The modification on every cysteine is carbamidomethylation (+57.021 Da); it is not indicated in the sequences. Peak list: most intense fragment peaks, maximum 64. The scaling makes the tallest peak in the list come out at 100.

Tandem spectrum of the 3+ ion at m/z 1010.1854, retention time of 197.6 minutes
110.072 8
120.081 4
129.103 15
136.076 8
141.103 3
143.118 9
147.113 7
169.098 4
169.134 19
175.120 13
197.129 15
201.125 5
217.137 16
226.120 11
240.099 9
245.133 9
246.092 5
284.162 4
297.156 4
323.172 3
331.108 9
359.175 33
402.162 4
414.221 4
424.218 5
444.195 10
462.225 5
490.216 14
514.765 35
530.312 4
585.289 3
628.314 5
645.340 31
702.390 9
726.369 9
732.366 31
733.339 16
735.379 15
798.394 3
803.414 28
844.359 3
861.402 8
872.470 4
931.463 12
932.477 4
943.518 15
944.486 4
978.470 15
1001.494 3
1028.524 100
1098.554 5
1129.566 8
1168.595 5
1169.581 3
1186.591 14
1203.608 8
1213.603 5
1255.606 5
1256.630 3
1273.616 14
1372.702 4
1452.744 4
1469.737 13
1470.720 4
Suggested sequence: IMNMIEEIKTPASTPVSGTPQASPMIER
P(correct): 0.99
PTMs: none
Elemental formula: C129H218N34O43S3
Monoisotopic mass: 3027.5079 Da
Explained intensity: 72%
Source protein: BAR/IMD domain-containing adapter protein 2-like 1 (BAIAP2L1, Q9UHR4)
Taxon: Homo sapiens
Precursor neutral mass: 3027.534 Da
Fragment assignments:
110.072 8 unknown
120.081 4 unknown
129.103 15 unknown
136.076 8 unknown
141.103 3 int PA-CO
143.118 9 unknown
147.113 7 unknown
169.098 4 int PA
169.134 19 int PV-CO
175.120 13 y(1)
197.129 15 int PV
201.125 5 unknown
217.137 16 a(2)
226.120 11 int PQ
240.099 9 unknown
245.133 9 b(2)
246.092 5 int MN
284.162 4 int PVS
297.156 4 int PQA
323.172 3 y(5)(2+)
331.108 9 unknown
359.175 33 b(3)
402.162 4 unknown
414.221 4 unknown
424.218 5 unknown
444.195 10 unknown
462.225 5 a(4)
490.216 14 b(4)
514.765 35 y(9)(2+)
530.312 4 unknown
585.289 3 b(5)-H2O
628.314 5 y(5)-NH3
645.340 31 y(5)
702.390 9 unknown
726.369 9 y(14)-H2O(2+)
732.366 31 y(6)
733.339 16 unknown
735.379 15 y(14)(2+)
798.394 3 unknown
803.414 28 y(7)
844.359 3 b(7)-NH3
861.402 8 unknown
872.470 4 unknown
931.463 12 y(8)
932.477 4 unknown
943.518 15 unknown
944.486 4 unknown
978.470 15 unknown
1001.494 3 unknown
1028.524 100 y(9)
1098.554 5 unknown
1129.566 8 y(10)
1168.595 5 y(11)-H2O
1169.581 3 y(11)-NH3
1186.591 14 y(11)
1203.608 8 b(10)
1213.603 5 y(23)(2+)
1255.606 5 y(12)-H2O
1256.630 3 unknown
1273.616 14 y(12)
1372.702 4 y(13)
1452.744 4 y(14)-NH3
1469.737 13 y(14)
1470.720 4 unknown

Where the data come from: The sample was prepared from Homo sapiens. Recorded for this sample: material: cell line; strain: OVCA433. The sample was digested using trypsin. Precursor fragmentation: HCD.